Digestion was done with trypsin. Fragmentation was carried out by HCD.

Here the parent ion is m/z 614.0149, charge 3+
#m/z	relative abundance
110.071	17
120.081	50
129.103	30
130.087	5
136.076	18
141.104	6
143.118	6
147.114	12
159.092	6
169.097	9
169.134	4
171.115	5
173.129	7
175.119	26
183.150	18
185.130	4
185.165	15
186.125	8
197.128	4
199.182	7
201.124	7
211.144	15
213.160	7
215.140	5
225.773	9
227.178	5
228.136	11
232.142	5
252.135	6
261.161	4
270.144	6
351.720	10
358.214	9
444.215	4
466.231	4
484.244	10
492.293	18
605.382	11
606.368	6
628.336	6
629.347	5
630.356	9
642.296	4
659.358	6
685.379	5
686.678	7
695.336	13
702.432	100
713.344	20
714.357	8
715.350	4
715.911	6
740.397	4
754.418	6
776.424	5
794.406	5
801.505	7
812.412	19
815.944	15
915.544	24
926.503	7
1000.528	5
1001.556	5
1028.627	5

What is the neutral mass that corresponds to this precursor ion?
1839.023 Da [(m/z − 1.00728) × 3].

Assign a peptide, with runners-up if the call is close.
PATVDTGAVINVPLFIGR 99%

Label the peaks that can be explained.
  702.432 y6
  120.081 imm. F
  175.119 y1
  915.544 y8
  713.344 b8
  812.412 b9
  492.293 y4
  183.150 PL-CO internal
  185.165 VI-CO internal
  211.144 PL internal
  695.336 b8-H2O
  605.382 y5
  228.136 IN internal
  484.244 b5
  351.720 y6++
  358.214 PLF internal
  169.097 b2
  173.129 TV-CO internal
  801.505 y7
  213.160 VI internal
  201.124 TV internal
  252.135 b3-H2O
  270.144 b3
  141.104 a2
  143.118 AV-CO internal
  171.115 AV internal
  1028.627 y9
  232.142 y2
  794.406 b9-H2O
  466.231 b5-H2O
  169.134 VP-CO internal
  261.161 LF internal
  197.128 VP internal

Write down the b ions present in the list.
b2, b3, b5, b8 and b9.

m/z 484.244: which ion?
At m/z 484.244: b5, corresponding to the first 5 residues (PATVD), charge 1+.

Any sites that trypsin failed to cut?
No site was missed.

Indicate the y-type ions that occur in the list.
y1, y2, y4, y5, y6, y7, y8 and y9.